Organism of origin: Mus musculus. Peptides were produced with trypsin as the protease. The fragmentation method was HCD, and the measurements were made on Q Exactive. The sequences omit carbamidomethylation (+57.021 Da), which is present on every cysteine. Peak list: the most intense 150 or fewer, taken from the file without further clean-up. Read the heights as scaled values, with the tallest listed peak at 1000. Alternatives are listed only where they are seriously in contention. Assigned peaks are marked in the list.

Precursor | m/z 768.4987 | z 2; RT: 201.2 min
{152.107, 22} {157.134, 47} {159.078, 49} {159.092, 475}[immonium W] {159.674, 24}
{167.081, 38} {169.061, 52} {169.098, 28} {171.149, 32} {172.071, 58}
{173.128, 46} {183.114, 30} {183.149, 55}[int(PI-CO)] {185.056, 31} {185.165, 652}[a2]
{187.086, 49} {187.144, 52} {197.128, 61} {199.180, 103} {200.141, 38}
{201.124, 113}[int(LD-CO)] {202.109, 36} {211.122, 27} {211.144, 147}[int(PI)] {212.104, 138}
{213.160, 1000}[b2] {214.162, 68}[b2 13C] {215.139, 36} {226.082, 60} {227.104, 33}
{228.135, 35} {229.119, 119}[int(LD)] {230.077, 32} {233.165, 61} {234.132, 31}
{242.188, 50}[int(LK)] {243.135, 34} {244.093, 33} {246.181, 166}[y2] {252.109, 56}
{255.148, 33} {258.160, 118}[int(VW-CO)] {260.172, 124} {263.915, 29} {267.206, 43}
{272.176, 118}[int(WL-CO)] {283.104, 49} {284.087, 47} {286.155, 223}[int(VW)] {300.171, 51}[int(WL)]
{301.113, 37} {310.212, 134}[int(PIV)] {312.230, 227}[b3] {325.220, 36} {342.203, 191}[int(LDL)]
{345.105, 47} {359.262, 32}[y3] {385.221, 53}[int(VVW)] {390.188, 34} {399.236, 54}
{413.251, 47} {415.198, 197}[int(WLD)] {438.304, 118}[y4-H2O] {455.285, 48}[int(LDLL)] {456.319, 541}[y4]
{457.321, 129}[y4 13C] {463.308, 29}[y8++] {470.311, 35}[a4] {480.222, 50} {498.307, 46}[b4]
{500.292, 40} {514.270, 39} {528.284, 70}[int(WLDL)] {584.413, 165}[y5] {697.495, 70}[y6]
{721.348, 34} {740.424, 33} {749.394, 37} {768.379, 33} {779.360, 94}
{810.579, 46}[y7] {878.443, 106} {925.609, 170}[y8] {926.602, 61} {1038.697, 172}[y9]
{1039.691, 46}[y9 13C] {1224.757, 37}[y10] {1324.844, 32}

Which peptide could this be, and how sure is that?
{"IVVWLDLLKPIVK": 0.99}

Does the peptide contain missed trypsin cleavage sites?
Zero.

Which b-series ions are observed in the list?
b2, b3 and b4.

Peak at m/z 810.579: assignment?
m/z 810.579 is labelled y7, which refers to the last 7 residues (LLKPIVK), charge 1+.

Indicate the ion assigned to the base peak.
The ion b2 accounts for m/z 213.160: the first 2 residues (IV), charge 1+.